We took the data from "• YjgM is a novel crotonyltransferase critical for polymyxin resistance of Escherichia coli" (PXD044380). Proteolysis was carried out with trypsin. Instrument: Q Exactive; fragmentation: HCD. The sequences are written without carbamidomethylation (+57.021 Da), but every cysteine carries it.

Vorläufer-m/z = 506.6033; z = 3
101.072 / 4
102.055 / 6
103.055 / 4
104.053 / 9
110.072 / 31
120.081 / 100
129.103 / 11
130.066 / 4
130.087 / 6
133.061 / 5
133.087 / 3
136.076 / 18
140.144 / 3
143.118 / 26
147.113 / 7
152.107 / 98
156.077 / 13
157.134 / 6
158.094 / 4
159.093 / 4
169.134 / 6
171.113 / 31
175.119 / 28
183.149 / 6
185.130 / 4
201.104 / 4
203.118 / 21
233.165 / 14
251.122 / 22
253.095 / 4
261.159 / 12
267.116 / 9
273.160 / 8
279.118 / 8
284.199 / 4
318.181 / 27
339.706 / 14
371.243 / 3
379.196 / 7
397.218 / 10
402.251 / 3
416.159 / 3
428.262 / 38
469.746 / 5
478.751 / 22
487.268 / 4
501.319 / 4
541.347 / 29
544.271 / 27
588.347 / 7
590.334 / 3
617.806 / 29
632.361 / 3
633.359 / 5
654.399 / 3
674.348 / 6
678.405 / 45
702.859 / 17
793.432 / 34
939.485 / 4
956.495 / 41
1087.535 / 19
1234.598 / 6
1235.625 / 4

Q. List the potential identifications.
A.
* IGLFMYDHLGK[+68.0262]R | 0.99

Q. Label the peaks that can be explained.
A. [(104.053, "immonium M"), (110.072, "immonium H"), (120.081, "immonium F"), (136.076, "immonium Y"), (143.118, "a2"), (158.094, "y1-NH3"), (171.113, "b2"), (175.119, "y1"), (233.165, "LF-CO internal"), (251.122, "FM-CO internal"), (253.095, "DH internal"), (261.159, "LF internal"), (279.118, "FM internal"), (284.199, "b3"), (318.181, "GLF internal"), (339.706, "y5++"), (371.243, "y2"), (397.218, "y6++"), (416.159, "YDH internal"), (428.262, "y3"), (469.746, "y7-H2O++"), (478.751, "y7++"), (541.347, "y4"), (544.271, "y8++"), (617.806, "y9++"), (674.348, "y10++"), (678.405, "y5"), (702.859, "y11++"), (793.432, "y6"), (956.495, "y7"), (1087.535, "y8"), (1234.598, "y9")]

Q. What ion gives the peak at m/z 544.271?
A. m/z 544.271 corresponds to y8++, i.e. the last 8 residues (MYDHLGKR), charge 2+.

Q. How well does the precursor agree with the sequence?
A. A theoretical m/z of 506.6026 puts the error at +1.3 ppm.